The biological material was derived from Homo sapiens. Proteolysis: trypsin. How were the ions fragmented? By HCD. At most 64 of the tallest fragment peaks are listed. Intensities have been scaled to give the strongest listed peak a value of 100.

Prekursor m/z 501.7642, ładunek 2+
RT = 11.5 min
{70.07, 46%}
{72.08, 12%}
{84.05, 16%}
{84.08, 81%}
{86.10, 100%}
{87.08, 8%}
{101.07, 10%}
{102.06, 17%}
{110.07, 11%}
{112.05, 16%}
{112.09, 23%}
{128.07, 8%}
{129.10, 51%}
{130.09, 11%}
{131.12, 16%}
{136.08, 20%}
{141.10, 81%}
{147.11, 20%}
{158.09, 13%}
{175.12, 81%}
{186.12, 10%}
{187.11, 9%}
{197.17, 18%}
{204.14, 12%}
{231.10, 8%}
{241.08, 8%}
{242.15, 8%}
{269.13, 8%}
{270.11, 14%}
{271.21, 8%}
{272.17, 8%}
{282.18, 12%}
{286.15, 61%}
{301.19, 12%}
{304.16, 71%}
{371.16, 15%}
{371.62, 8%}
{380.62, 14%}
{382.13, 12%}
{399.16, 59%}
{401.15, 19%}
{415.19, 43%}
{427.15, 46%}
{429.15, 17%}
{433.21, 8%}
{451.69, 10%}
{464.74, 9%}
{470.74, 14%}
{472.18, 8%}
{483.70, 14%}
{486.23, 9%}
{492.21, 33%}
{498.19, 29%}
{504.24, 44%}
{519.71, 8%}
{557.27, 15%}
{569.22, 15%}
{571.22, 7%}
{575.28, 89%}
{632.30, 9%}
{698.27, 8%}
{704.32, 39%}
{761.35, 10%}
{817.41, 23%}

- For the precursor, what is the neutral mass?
  M = (m/z − 1.00728) × 2 = 1001.514 Da.

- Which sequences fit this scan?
  (cam)-KLEAAEER [strong, 90%]

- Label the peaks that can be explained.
  175.12 -> y1+ +R, 304.16 -> y2+ +E, 433.21 -> y3+ +E, 504.24 -> y4+ +A, 575.28 -> y5+ +A, 704.32 -> y6+ +E, 817.41 -> y7+ +L, 186.12 -> b1+ +(cam)-K, 158.09 -> y1-NH3+, 286.15 -> y2-H2O+, 415.19 -> y3-H2O+, 486.23 -> y4-H2O+, 557.27 -> y5-H2O+, 282.18 -> b2-NH3+, 271.21 -> a2+, 84.05 -> immonium E-H2O, 84.08 -> immonium K-NH3, 86.10 -> immonium L/I, 102.06 -> immonium E, 112.09 -> immonium R-NH3

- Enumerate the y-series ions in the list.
  y1, y2, y3, y4, y5, y6 and y7.